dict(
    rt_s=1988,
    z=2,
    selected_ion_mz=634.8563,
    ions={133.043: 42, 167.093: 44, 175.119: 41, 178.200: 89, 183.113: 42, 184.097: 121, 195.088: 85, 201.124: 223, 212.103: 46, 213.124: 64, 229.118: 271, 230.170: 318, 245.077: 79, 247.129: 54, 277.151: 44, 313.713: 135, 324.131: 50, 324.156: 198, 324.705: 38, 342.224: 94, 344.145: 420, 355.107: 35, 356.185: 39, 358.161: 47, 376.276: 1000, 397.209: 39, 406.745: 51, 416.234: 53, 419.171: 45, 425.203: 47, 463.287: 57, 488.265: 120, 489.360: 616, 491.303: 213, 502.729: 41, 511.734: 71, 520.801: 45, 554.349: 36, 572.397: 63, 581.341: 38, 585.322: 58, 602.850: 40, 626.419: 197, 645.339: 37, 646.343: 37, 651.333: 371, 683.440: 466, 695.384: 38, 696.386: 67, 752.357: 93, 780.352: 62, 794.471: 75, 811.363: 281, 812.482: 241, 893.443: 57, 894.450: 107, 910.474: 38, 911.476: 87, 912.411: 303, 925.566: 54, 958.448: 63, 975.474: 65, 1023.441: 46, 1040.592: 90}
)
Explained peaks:
376.28	y1 +K(tmt)
489.36	y2 +I
626.42	y3 +H
683.44	y4 +G
342.22	y4 2+
812.48	y5 +E
406.75	y5 2+
925.57	y6 +L
463.29	y6 2+
1040.59	y7 +D
520.80	y7 2+
585.32	y8 2+ +E
229.12	b2 +VE
344.15	b3 +D
780.35	b7
893.44	b8 +I
794.47	y5-H2O
201.12	a2
752.36	a7
167.09	int(GH-CO)
195.09	int(GH)
245.08	int(ED)
324.13	int(EGH)
358.16	int(EDL)
230.17	whole tag
Putative peptide: VEDLEGHIK(tmt) (confidence 0.99)
Modifications: a TMT 6/10/11-plex tag on K9 | Monoisotopic mass: 1267.6975 Da | From protein: Early endosome antigen 1 (Eea1, Q8BL66) | Position in protein: 725-733 | Organism: Mus musculus | Neutral mass: 1267.698 Da

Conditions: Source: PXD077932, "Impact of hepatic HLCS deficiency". The biological source of the sample is Mus musculus. Conditions of this sample: run type: fraction series; material: liver; genotype: Hlcs floxed; time: 24 h fasted; tmt mix: eGFP-injected control and iCre-injected Hlcs liver knockout; fraction: 5. The protease used was trypsin. Spectra from Orbitrap Fusion Lumos, fragmentation method HCD.